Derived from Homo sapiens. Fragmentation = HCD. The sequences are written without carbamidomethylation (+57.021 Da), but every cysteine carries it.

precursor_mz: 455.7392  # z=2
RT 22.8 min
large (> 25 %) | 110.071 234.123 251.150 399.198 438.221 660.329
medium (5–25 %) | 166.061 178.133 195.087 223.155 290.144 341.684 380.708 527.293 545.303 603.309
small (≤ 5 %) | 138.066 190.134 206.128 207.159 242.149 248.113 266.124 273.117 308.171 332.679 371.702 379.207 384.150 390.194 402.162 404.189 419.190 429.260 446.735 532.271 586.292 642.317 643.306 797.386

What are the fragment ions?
{"y2": 290.144, "y3": 419.190, "y4": 532.271, "y5": 603.309, "y6": 660.329, "y7": 797.386, "y7++": 399.198, "b2": 251.150, "b3": 308.171, "b4": 379.207, "y2-NH3": 273.117, "y3-NH3": 402.162, "y6-H2O": 642.317, "y6-NH3": 643.306, "y7-H2O++": 390.194, "b7-NH3++": 380.708, "a2": 223.155, "precursor-H2O++": 446.735, "int HG": 195.087, "int GAI": 242.149, "int HGA": 266.124, "H immonium": 110.071}

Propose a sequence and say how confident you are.
LHGAIERD (0.90); else LHGALERD (0.10)
I/L variants: identical fragment masses.

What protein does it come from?
SWI/SNF-related matrix-associated actin-dependent regulator of chromatin subfamily E member 1-related (HMG20B, Q9P0W2), residues 287 to 294 (other genes whose proteins hold it: 1).